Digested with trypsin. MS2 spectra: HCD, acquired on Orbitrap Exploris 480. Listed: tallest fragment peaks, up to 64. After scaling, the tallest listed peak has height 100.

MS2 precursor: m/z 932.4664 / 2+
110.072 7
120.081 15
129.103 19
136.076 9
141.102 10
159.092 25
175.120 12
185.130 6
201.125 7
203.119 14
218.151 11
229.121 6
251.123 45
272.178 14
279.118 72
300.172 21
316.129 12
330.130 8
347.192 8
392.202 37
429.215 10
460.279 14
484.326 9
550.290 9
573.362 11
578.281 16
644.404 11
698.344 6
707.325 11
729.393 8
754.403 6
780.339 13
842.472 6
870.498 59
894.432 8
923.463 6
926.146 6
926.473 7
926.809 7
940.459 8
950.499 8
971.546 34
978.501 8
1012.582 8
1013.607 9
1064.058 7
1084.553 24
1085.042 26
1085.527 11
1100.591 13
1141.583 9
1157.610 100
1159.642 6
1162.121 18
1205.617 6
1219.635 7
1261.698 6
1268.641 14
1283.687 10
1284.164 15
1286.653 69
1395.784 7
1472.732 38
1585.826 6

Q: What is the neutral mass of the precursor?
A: It is 1862.918 Da, since (m/z − 1.00728) × 2 gives that value.

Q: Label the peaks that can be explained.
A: 218.151 = y2 | 347.192 = y3 | 460.279 = y4 | 573.362 = y5 | 644.404 = y6 | 870.498 = y8 | 971.546 = y9 | 1100.591 = y10 | 1157.610 = y11 | 1286.653 = y12 | 1472.732 = y13 | 1585.826 = y14 | 279.118 = b2 | 392.202 = b3 | 578.281 = b4 | 707.325 = b5 | 129.103 = y1-H2O | 201.125 = y2-NH3 | 1268.641 = y12-H2O | 251.123 = a2 | 550.290 = a4 | 923.463 = precursor-H2O^2+ | 185.130 = internal AL | 272.178 = internal LW-CO | 300.172 = internal LW | 316.129 = internal WE | 429.215 = internal LWE | 120.081 = immonium F | 159.092 = immonium W

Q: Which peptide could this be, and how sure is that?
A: FMLWEGETPEALLEAK, probability 99%

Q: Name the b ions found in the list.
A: b2, b3, b4 and b5.